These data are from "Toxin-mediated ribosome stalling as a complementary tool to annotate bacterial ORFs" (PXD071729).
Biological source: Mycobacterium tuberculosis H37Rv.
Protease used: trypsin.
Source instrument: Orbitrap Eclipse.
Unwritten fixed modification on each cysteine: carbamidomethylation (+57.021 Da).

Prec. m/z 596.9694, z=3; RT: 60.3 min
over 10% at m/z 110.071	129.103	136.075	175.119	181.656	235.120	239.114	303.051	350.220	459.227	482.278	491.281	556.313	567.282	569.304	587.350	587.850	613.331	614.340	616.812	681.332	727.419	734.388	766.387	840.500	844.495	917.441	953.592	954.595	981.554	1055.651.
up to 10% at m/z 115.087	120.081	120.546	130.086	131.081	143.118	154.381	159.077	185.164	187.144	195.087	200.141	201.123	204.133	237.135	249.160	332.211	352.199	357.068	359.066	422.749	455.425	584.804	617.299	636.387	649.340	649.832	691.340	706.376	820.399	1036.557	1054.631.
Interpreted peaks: 131.081 a2, 159.077 b2, 175.119 y1, 567.282 y9^2, 616.812 y10^2, 681.332 y11^2, 706.376 y5, 734.388 y13-64^2, 766.387 y13^2
Assignment: SAVGIEVPNTDREM[+15.9949]VR [90%]
Modifications: oxidation on M14 | Molecular formula: C73H125N23O27S | Monoisotopic mass: 1787.8836 Da | Matched intensity: 16% | Taxon: Mycobacterium tuberculosis